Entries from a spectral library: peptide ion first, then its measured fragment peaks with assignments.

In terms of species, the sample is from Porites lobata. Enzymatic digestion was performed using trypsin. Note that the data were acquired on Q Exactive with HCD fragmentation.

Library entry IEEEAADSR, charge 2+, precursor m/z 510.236
72.08:19
74.06:4
84.04:6 "Imm-E-H2O"
84.08:6
86.10:100 "Imm-L/I"
87.06:2
88.04:2 "Imm-D"
97.40:2
101.07:3
101.11:1
102.06:9 "Imm-E"
110.07:6
112.05:2
115.09:1
129.10:15
130.05:1
130.09:4
132.08:2
136.08:3
143.12:2
145.10:1
147.11:10
159.08:2
171.15:3
173.09:2 "int EA-CO"
173.13:6
175.12:9 "y1"
183.08:1 "int EA-H2O"
185.09:1
185.17:1
187.11:2
197.13:3
200.10:1
201.09:2 "int EA"
201.12:5
203.10:2
210.02:6
213.09:2
215.14:52 "a2"
226.08:2
226.15:2
231.10:2 "int EE-CO"
241.08:7 "int EE-H2O"
243.13:35 "b2"
244.17:14
248.15:1
251.07:5
259.09:5 "int EE"
260.20:1
261.16:3
262.15:37 "y2"
266.16:9
288.20:2
297.12:8
310.18:3
312.12:1
368.19:2
370.12:3
372.18:3 "b3"
377.18:7 "y3"
424.69:4
446.22:2
448.21:9 "y4"
491.21:1
519.25:14 "y5"
629.33:2
630.29:1 "y6-H2O"
648.29:12 "y6"
759.33:3 "y7-H2O"
777.34:30 "y7"
888.37:2 "y8-H2O"
906.38:8 "y8"
ID confidence: 0.99

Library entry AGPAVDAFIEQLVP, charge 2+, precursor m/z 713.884
101.07:10 "a2"
102.06:10 "Imm-E"
104.05:7
116.07:2
116.07:100 "y1"
120.08:28 "Imm-F"
122.08:1
129.07:4 "b2"
129.10:11
130.09:1
133.09:4
134.99:2
136.08:15
143.12:2 "int AV-CO"
147.08:2
147.11:7
150.06:4
155.08:3 "int GP"
157.13:2
159.08:2
159.09:7
169.10:5 "int PA"
169.13:2
171.11:4 "int AV"
173.13:6
175.12:5
178.05:10
183.11:2
183.15:5
185.17:6 "int LV-CO"
186.09:2
187.14:4
197.13:3 "y2-H2O"
199.11:2
199.18:5
200.14:2
201.12:8
210.03:26
211.14:2
212.02:4
213.16:3 "int LV"
214.12:1
215.14:15 "y2"
226.08:2
226.12:6 "b3"
227.18:2
228.13:2
229.12:3
240.10:8 "int EQ-H2O"
242.15:4 "int QL"
243.13:6 "int IE"
244.09:4
244.17:5
251.07:4
254.15:2
258.11:8 "int EQ"
261.16:4 "int FI"
268.17:4 "int PAV"
286.18:5
297.16:11 "b4"
326.17:2
334.14:2 "int DAF"
342.20:2
351.20:2
368.23:7 "a5"
371.19:4 "int IEQ"
383.19:5 "int PAVD"
390.20:3 "int FIE"
396.22:16 "b5"
399.15:2
435.26:2
440.21:4
447.23:2 "int DAFI"
454.23:2 "int PAVDA"
486.25:2
488.26:1
493.24:2 "b6-H2O"
503.22:1
511.25:4 "b6"
514.37:2
543.29:2
576.27:4
582.29:6 "b7"
633.30:1
701.36:1 "a8"
704.32:4
711.35:3 "b8-H2O"
729.36:12 "b8"
772.46:1
780.36:2
817.41:5
842.44:13 "b9"
869.51:10
956.54:5
971.48:12 "b10"
988.51:5
1099.54:24 "b11"
1140.66:2
1195.61:2
1212.63:6 "b12"
ID confidence: 0.99